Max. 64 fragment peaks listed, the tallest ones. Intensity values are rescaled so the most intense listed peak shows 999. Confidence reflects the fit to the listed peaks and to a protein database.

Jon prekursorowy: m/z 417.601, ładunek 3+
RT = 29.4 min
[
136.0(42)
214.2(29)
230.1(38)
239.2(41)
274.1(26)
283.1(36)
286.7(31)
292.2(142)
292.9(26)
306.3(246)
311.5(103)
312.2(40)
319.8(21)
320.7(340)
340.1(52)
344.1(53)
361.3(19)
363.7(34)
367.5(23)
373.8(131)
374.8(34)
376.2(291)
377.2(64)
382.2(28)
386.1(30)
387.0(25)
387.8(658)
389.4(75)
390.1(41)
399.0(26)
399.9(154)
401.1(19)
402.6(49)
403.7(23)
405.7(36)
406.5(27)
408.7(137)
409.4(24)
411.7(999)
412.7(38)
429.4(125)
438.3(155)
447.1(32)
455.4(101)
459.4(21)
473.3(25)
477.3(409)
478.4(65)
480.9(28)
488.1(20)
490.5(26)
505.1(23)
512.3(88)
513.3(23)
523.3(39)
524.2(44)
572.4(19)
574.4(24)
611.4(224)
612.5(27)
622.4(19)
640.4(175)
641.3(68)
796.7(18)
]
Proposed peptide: K(tmt)PGVYTK(tmt) [80%]
Fragment ions:
- 411.7: p-H2O(3+)
- 387.8: b5(2+)
- 477.3: y2
- 320.7: y3(2+)
- 376.2: y1
- 306.3: b4(2+)
- 611.4: b4
- 640.4: y3
- 438.3: b6(2+) or b2-NH3
- 429.4: b6-H2O(2+)
- 455.4: b2
- 512.3: b3
- 641.3: y3 M+1
- 478.4: y2 M+1
- 377.2: y1 M+1
- 136.0: imm Y
- 612.5: b4 M+1
- 513.3: b3 M+1

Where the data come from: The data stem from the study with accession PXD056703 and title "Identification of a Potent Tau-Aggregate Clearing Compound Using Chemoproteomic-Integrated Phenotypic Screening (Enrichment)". The sample is from Homo sapiens. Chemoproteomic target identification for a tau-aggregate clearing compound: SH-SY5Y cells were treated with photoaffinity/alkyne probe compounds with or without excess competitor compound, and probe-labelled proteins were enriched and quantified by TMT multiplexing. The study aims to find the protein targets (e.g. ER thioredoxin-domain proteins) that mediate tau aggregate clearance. Sample details: strain: SH-SY5Y; material: cell lysate; extract: streptavidin enrichment of probe-labelled proteins. The peptides result from digestion with trypsin. Recorded with CID fragmentation (instrument: Orbitrap Fusion Lumos). Fragment masses are of low resolution, good to about 0.5 m/z.